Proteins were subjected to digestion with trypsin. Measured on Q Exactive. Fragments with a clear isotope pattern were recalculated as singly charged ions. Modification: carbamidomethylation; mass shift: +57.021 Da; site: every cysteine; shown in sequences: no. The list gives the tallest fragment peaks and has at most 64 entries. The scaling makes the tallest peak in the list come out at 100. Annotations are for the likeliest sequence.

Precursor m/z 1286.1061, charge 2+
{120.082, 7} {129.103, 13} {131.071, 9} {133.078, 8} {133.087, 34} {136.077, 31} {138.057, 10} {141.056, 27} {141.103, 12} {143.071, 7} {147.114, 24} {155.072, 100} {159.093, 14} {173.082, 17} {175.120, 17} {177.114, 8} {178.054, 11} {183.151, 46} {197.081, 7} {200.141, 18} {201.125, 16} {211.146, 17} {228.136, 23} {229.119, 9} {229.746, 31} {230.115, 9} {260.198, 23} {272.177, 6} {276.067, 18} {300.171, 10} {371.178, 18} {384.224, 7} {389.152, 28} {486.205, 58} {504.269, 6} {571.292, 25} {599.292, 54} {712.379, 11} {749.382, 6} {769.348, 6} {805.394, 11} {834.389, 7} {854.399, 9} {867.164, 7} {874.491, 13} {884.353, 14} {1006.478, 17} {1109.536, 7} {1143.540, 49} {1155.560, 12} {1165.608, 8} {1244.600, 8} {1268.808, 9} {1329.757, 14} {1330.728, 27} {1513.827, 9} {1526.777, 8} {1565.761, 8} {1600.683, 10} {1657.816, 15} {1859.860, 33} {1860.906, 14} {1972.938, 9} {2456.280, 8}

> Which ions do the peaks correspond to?
- 147.114: y(1) +K
- 260.198: y(2) +I
- 504.269: y(4) +ED
- 834.389: y(7) +NSE
- 1006.478: y(9) +AT
- 1143.540: y(10) +H
- 1859.860: y(17)
- 1972.938: y(18) +I
- 211.146: b(2) +PI
- 371.178: b(3) +C
- 486.205: b(4) +D
- 599.292: b(5) +L
- 712.379: b(6) +I
- 1565.761: b(14)
- 129.103: y(1)-H2O
- 183.151: a(2)
- 571.292: a(5)
- 389.152: int. ICD

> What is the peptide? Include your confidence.
PICDLISDMGNLVHATNSEEDIK, near certain, 99%

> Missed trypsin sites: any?
None present.

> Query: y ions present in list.
y1, y2, y4, y7, y9, y10, y17 and y18.

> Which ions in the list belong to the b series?
b2, b3, b4, b5, b6 and b14.